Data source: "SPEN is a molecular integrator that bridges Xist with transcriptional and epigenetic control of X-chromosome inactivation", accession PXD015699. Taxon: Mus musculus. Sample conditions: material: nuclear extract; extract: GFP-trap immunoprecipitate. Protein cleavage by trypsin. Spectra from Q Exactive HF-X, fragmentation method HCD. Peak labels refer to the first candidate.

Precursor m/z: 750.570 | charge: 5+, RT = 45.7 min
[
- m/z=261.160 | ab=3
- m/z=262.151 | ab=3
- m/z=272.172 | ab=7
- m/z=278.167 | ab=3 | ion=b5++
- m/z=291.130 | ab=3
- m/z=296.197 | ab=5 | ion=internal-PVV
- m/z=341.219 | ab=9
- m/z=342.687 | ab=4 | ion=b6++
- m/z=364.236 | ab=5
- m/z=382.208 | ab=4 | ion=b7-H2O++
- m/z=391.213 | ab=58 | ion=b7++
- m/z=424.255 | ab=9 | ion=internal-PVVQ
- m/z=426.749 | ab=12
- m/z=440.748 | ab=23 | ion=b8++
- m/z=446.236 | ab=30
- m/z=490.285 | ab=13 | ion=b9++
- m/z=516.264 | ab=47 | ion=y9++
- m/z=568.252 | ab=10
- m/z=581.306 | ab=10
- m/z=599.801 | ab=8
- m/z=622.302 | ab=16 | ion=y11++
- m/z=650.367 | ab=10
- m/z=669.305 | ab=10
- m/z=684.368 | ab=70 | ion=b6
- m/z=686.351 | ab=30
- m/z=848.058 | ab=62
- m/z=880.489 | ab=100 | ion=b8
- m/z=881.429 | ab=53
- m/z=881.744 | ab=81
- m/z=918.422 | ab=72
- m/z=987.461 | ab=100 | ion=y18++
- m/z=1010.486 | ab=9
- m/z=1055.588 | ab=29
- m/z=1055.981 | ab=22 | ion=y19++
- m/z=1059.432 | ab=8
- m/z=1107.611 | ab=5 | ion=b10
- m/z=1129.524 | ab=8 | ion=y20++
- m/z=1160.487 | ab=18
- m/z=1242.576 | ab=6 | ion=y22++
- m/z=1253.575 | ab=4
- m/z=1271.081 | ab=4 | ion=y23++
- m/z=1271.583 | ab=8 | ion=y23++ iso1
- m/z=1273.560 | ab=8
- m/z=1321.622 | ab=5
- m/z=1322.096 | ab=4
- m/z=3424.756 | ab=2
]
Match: SIRTPEPVVQTGPEFHPSTSTEQPDTREPSSQAR
Confidence: highly likely
Formula: C158H250N48O58
Monoisotopic mass: 3747.8089 Da
Explained intensity: 50%
Bonds covered: 13 of 33
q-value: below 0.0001
Taxon: Mus musculus
Observed mass: 3747.814 Da